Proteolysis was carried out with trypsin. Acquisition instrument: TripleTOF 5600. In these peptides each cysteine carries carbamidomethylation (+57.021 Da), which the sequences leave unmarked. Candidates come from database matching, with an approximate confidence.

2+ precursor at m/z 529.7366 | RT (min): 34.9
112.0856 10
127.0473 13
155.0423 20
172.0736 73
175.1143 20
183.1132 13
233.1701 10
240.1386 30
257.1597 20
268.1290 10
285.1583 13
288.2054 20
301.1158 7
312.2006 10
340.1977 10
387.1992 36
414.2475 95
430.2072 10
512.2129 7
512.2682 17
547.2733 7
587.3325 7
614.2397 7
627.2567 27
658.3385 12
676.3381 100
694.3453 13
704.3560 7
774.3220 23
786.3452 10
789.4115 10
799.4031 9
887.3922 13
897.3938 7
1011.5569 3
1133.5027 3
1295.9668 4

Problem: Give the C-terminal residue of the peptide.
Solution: Arginine (R).

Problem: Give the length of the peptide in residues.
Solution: It contains 9 residues.

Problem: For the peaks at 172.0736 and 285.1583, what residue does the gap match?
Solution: The spacing of 113.0847 matches leucine or isoleucine (L/I), whose residue mass is 113.0841.

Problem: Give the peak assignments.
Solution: {"b_2-17": 155.0423, "b_2": 172.0736, "a_3": 257.1597, "b_3-17": 268.1290, "b_3": 285.1583, "y_2": 288.2054, "y_4-98": 414.2475, "y_5": 627.2567, "y_6-98": 676.3381, "y_6": 774.3220}

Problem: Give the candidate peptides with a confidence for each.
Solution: GNLFDGS[+79.9663]IR
Posterior probability: 0.99

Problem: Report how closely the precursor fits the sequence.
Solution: Theory gives m/z 529.7370; the error is then -0.7 ppm.

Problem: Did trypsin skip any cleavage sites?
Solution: None were missed.